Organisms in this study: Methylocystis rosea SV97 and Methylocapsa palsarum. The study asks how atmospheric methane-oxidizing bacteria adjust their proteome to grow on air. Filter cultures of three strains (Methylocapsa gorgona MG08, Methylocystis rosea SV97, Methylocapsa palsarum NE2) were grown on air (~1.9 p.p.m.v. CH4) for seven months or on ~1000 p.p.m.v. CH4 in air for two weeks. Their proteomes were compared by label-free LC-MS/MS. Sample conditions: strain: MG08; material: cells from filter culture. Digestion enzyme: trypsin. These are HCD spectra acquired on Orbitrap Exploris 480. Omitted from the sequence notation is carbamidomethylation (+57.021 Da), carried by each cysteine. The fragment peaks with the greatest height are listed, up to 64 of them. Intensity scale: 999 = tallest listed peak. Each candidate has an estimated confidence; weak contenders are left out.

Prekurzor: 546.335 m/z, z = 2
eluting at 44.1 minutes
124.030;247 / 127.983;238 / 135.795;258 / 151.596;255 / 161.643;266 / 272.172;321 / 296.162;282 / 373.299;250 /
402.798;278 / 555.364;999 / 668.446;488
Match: (-17.03)-QAIQLGLIPR (confidence 45%) or (-17.03)-QAIQLGLLPR (confidence 45%)
Neutral mass: 1090.655 Da
Interpreted peaks (top candidate): 555.364 (y5); 668.446 (y6); 272.172 (y2); 296.162 (b3)